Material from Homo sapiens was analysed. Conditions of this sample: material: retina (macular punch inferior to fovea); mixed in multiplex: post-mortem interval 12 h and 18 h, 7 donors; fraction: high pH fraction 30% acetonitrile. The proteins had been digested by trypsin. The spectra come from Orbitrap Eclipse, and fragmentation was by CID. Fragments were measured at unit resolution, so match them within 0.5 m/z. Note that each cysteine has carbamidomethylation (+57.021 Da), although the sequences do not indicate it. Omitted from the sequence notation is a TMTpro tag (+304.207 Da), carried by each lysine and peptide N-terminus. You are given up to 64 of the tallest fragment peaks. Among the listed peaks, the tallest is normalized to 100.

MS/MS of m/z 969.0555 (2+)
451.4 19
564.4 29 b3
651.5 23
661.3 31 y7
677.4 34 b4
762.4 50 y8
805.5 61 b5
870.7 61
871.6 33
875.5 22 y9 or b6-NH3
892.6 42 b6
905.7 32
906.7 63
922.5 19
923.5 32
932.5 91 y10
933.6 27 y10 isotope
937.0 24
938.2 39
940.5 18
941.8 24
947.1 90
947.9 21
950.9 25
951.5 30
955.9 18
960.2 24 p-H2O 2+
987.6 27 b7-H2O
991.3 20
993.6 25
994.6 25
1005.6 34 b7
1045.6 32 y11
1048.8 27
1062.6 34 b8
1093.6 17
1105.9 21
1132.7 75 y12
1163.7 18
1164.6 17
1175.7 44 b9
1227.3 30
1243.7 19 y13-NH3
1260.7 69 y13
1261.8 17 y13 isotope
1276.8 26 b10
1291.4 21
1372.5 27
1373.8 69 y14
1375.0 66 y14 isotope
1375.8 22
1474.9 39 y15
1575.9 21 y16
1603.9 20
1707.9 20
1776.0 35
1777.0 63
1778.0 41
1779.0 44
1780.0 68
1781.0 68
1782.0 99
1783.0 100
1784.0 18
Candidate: GTTLQSLGLTGGSATIR (prob. 99%)
Modified residues: only the fixed ones | Matched intensity: 41% | From protein: Tether containing UBX domain for GLUT4 (ASPSCR1, Q9BZE9) | Protein's organism: Homo sapiens